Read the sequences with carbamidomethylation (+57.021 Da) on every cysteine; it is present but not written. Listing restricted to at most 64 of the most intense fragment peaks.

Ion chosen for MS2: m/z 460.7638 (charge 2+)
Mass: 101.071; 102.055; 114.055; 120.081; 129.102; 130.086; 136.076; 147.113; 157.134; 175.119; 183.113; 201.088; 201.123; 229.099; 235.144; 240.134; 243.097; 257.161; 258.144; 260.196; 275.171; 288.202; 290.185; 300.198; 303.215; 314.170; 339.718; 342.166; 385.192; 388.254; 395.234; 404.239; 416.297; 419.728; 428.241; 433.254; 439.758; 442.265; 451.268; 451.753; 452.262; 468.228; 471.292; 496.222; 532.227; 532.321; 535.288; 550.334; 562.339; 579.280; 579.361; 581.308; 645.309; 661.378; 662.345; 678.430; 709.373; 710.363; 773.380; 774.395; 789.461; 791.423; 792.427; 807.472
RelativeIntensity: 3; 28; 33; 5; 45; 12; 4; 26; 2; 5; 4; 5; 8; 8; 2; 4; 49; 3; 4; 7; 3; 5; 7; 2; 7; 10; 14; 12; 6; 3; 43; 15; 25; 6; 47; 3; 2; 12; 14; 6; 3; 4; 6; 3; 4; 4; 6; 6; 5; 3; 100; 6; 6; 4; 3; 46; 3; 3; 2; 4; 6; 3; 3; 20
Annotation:
mz,ion
147.11,y1
303.22,y2
416.30,y3
579.36,y4
290.19,y4++
678.43,y5
339.72,y5++
807.47,y6
404.24,y6++
114.06,b1
243.10,b2
342.17,b3
129.10,y1-H2O
130.09,y1-NH3
562.34,y4-NH3
789.46,y6-H2O
395.23,y6-H2O++
314.17,a3
451.75,parent-H2O++
433.25,int(YLR)
532.32,int(VYLR)
102.06,imm E
136.08,imm Y
First choice: [Acetyl]-AEVYLRK [good]
Molecular formula: C42H69N11O12; Precursor mass error: +0.4 ppm; Intensity explained: 69%; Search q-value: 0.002; Precursor neutral mass: 919.513 Da

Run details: Recorded for this sample: run type: standard; material: synthetic tryptic peptide pool. Recorded with HCD fragmentation (instrument: Orbitrap Fusion ETD). These are synthetic peptides, not a digest.